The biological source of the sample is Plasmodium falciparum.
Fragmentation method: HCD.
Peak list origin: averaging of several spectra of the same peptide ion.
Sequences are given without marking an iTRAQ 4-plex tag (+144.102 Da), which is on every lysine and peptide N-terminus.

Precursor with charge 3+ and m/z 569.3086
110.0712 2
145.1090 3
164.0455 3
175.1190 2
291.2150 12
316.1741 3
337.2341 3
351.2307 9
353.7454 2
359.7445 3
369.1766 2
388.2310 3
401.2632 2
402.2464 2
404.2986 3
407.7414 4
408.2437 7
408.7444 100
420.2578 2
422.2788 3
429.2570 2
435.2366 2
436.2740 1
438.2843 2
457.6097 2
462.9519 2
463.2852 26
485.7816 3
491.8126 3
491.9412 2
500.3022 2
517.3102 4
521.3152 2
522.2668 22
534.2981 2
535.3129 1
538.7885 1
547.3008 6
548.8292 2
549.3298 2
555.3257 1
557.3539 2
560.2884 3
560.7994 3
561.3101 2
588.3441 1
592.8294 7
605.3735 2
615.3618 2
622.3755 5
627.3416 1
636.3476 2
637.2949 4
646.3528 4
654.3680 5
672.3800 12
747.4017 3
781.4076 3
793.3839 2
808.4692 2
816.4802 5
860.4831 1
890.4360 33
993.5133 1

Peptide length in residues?
Number of residues: 13.

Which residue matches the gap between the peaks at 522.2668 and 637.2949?
The observed gap, 115.0281, agrees with the residue mass of aspartate (D), 115.0269.

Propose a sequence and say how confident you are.
1. GNLKDPGVDSPYR (firm, 99%)

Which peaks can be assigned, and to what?
y1: 175.1190
y3: 435.2366
y4: 522.2668
y5: 637.2949
y7: 793.3839
y8: 890.4360
b2: 316.1741
b3: 429.2570
b4++: 351.2307
b5: 816.4802
b5++: 408.7444
b7++: 485.7816
b8++: 535.3129
b9++: 592.8294
b10++: 636.3476
b10-H2O++: 627.3416
a3: 401.2632
internal-DPGV: 369.1766
internal-KD: 388.2310
internal-NLKD: 615.3618
whole tag: 145.1090